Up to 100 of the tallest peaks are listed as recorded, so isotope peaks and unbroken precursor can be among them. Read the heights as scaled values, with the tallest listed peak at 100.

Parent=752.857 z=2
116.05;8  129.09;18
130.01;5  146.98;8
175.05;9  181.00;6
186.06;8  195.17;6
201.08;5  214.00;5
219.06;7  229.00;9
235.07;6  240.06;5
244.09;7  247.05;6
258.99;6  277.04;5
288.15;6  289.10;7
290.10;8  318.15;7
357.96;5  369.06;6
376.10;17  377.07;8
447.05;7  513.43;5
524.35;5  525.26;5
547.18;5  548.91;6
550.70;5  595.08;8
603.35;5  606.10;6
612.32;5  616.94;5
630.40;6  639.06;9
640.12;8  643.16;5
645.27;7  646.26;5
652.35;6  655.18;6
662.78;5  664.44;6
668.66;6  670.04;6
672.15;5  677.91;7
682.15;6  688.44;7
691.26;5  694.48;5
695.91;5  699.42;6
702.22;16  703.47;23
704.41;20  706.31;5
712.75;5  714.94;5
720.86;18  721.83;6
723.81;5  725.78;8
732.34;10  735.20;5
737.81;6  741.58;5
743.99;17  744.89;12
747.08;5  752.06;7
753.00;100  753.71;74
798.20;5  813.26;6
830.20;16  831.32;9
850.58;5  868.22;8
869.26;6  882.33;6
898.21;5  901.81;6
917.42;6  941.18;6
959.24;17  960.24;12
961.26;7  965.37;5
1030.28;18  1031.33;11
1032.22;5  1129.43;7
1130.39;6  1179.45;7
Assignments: 175.05 -> y1 | 201.08 -> a2 | 229.00 -> b2 | 288.15 -> y2 | 357.96 -> b3-H2O | 376.10 -> b3 | 645.27 -> y6 | 702.22 -> y7 | 703.47 -> y13++ | 743.99 -> precursor-H2O++ | 813.26 -> y8-NH3 | 830.20 -> y8 | 831.32 -> y8 M+1 | 917.42 -> b9 | 959.24 -> y9 | 960.24 -> y9 M+1 | 1030.28 -> y10 | 1031.33 -> y10 M+1 | 1129.43 -> y11 | 1130.39 -> y11 M+1
Likeliest peptide: VEM(ox)VAEQGGGNEIR, probability 99%
Modifications: oxidation on M3; Formula: C60H101N19O24S; Intensity explained: 24%; Bond coverage: 11 of 13; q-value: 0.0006; From protein: LD25151p (Zif, Q9VI24); Organism: Drosophila melanogaster; Precursor neutral mass: 1503.699 Da

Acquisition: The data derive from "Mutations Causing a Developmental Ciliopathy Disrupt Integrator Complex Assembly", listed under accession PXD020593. Organisms in this study: Drosophila melanogaster and Homo sapiens. Recorded for this sample: strain: S2. Digestion was done with trypsin. These spectra were measured on Orbitrap Fusion. Expect fragment mass errors of up to 0.5 m/z.